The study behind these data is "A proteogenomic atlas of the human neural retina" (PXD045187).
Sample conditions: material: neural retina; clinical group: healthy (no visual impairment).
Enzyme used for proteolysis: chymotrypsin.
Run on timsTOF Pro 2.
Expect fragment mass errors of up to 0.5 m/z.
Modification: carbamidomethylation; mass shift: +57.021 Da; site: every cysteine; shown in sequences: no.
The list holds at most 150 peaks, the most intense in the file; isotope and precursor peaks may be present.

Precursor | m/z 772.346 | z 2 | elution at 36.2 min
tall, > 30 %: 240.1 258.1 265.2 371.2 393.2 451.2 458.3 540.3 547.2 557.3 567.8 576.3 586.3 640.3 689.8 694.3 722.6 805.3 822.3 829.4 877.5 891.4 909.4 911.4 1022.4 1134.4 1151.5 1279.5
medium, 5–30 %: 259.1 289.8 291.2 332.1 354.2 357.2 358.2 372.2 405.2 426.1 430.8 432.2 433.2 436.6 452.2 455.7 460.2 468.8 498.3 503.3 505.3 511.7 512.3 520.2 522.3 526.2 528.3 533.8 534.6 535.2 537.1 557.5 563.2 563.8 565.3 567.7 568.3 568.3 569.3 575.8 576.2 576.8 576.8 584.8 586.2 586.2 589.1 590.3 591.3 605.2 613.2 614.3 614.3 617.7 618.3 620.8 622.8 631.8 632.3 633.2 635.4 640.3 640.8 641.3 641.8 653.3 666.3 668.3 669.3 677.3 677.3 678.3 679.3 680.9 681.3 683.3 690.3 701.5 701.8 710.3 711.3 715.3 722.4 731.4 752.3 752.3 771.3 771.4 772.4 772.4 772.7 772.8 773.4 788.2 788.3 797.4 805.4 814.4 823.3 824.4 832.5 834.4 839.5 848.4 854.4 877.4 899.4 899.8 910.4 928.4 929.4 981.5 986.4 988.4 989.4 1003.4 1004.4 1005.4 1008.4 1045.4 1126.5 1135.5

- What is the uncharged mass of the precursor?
  Neutral mass = 2 × (m/z − 1.00728) = 1542.677 Da.

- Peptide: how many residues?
  The peptide is 13 residues long.

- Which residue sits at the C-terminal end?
  It is phenylalanine (F).

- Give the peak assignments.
  265.2 → y2+
393.2 → y3+
522.3 → y4+
635.4 → y5+
722.4 → y6+
451.2 → b4+
565.3 → b5+
694.3 → b6+
822.3 → b7+
909.4 → b8+
1022.4 → b9+
1151.5 → b10+
1279.5 → b11+
505.3 → y4-NH3+
618.3 → y5-NH3+
832.5 → y7-H2O+
332.1 → b3-H2O+
433.2 → b4-H2O+
547.2 → b5-H2O+
677.3 → b6-NH3+
891.4 → b8-H2O+
1004.4 → b9-H2O+
823.3 → b7+ isotope
910.4 → b8+ isotope

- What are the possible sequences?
  SFDTNEQSLEQVF - very strong

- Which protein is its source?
  Cold-inducible RNA-binding protein (CIRBP, Q14011), residues 14 to 26.

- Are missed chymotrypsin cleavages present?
  n = 2; after F2 and L9.

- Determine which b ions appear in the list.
  b4, b5, b6, b7, b8, b9, b10 and b11.